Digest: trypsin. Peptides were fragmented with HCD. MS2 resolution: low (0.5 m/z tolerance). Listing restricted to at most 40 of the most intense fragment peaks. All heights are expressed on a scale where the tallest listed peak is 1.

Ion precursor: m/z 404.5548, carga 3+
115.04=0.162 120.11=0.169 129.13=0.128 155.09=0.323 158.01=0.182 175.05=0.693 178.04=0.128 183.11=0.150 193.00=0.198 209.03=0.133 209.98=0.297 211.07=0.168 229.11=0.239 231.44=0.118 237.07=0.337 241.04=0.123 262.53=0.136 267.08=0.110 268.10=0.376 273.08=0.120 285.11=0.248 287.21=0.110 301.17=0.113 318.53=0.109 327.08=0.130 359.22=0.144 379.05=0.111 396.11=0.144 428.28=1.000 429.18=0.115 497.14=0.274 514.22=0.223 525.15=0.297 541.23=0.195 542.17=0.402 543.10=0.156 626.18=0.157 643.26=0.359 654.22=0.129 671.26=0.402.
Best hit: QRDAAELPVGR (0.98)
Modified residues: none; Monoisotopic mass: 1210.6418 Da; Share of listed intensity explained: 41%; Residues whose order the peaks leave open: Q1-R2, D3-E6, P8-G10
Interpreted peaks:
y1 175.05
y4 428.28
y5 541.23
b2 285.11
b6 671.26
y1-NH3 158.01
b2-H2O 267.08
b2-NH3 268.10
b5 or y10^2+ 542.17
y4 iso1 429.18